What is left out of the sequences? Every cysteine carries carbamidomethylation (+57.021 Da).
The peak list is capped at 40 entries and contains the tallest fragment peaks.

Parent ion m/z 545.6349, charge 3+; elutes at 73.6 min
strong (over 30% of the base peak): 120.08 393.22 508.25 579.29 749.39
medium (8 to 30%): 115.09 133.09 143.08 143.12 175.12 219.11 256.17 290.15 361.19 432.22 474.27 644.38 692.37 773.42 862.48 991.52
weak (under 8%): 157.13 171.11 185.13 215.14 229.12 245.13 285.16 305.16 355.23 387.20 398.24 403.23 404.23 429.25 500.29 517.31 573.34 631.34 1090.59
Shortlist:
  AAFAALVELGLADAFR, 99%
Molecular formula: C76H119N19O21
Theoretical neutral mass: 1633.8828 Da
Error: +0.0 ppm
Matched intensity: 89%
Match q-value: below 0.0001
Organism: Cupriavidus necator
Measured neutral mass: 1633.883 Da
Order not shown by the fragments: A14-F15
Assignments:
175.12,y(1)
393.22,y(3)
508.25,y(4)
579.29,y(5)
692.37,y(6)
749.39,y(7)
862.48,y(8)
991.52,y(9)
1090.59,y(10)
143.08,b(2)
290.15,b(3)
361.19,b(4)
432.22,b(5)
644.38,b(7)
773.42,b(8)
305.16,y(2)-17
115.09,a(2)
404.23,a(5)
143.12,int. LG-28
157.13,int. AL-28
171.11,int. LG
185.13,int. AL
219.11,int. AF
229.12,int. VE
256.17,int. AAL
355.23,int. AALV
403.23,int. FAAL
120.08,F immonium

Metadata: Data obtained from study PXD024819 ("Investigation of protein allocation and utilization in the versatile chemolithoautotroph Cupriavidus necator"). Species of origin: Cupriavidus necator H16. Experimental condition: strain: H16 (DSM 428); genome: GCA_000009285.2; material: whole cells; setting: chemostat steady state; medium: minimal medium, ammonium limitation (fructose carbon source); dilution rate: 0.20 per hour. Proteins were cut into peptides with trypsin. Mass spectrometer Q Exactive HF, fragmentation HCD.